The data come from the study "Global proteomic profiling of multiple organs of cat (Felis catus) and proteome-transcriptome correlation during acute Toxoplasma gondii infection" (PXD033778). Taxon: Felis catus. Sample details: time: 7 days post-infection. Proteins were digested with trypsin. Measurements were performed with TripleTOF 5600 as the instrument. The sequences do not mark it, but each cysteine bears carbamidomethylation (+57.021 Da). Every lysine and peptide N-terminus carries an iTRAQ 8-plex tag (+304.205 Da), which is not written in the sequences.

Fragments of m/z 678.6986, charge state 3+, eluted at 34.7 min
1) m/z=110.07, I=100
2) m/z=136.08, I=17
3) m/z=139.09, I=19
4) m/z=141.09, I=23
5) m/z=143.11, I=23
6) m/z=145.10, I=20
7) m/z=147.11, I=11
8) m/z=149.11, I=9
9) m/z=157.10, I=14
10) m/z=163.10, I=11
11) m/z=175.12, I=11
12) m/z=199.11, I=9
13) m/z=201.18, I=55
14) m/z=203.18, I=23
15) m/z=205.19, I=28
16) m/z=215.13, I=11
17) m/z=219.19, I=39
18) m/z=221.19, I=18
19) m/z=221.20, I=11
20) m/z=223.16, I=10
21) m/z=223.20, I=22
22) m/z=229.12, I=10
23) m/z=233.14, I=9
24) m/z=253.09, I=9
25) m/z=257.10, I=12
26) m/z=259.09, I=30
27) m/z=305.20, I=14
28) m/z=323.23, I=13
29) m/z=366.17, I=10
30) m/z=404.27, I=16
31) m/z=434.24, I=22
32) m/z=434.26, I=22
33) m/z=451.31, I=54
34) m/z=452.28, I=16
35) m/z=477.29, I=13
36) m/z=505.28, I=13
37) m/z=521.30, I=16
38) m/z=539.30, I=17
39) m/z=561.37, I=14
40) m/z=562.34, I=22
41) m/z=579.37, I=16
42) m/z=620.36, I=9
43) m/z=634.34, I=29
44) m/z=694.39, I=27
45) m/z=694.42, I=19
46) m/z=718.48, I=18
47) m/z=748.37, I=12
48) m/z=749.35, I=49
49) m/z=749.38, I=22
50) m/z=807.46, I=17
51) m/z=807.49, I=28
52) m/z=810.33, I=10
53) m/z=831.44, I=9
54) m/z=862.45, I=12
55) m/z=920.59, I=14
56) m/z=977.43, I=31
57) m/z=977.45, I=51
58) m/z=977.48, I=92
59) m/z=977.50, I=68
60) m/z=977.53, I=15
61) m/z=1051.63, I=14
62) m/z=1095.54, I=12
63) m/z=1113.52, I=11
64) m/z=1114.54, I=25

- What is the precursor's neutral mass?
  2033.074 Da, which is the difference m/z − 1.00728 multiplied by 3.

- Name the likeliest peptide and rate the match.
  1) EAEDLDHLIDQK [0.99]

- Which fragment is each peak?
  {"imm. H": 110.07, "b6": 977.48, "y1": 451.31, "b4": 749.35, "b3": 634.34, "y4": 807.49, "y3": 694.39, "b7": 1114.54, "b1": 434.26, "y2-NH3": 562.34, "y2": 579.37, "y5-NH3^2+": 452.28, "y2-H2O": 561.37, "y5": 920.59, "b2": 505.28, "a2": 477.29, "b5": 862.45}

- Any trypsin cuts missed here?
  There are none.